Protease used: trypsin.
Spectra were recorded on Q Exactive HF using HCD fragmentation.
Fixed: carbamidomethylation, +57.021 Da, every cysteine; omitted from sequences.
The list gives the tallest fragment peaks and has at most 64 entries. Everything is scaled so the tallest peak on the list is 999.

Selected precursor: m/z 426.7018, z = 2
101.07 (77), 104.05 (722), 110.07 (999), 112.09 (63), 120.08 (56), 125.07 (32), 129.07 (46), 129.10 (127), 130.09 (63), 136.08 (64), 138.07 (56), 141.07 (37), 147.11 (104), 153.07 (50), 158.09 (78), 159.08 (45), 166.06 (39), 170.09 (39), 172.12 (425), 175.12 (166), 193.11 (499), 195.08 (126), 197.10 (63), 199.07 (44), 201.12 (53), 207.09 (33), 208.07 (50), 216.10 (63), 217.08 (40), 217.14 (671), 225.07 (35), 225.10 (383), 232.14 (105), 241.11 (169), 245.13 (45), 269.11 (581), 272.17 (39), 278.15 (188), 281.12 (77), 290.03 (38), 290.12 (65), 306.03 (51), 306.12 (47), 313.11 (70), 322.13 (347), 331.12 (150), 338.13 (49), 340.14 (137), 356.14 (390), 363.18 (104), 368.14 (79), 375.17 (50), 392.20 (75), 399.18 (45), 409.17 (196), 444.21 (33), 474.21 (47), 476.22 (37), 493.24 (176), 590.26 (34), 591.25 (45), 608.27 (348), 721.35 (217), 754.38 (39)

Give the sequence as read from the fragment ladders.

Precursor m/z 426.7018 at 2+ works out to 851.389 Da neutral mass.

y series from the C-terminal end, starting value H2O + H+ (19.018):
y1 147.11: +128.09 = K
y2 278.15: +131.04 = M
y3 392.20: +114.05 = N
y4 493.24: +101.04 = T
y5 608.27: +115.03 = D
y6 721.35: +113.08 = L/I
Remaining mass between the last y ion and MH+: 131.05 = M

The matched peptide reads MLDTNMK and has a calculated mass of 851.388 Da. Telling L from I takes more than these masses.

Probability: 0.99
Peaks accounted for: imm(M) 104.05, y1-H2O 129.10, y1-NH3 130.09, y1 147.11, a2 217.14, b2 245.13, y2 278.15, internal DTN-H2O 313.11, internal DTN 331.12, y3-NH3 375.17, y3 392.20, internal LDTN 444.21, y4-NH3 476.22, y4 493.24, y5-H2O 590.26, y5 608.27, y6 721.35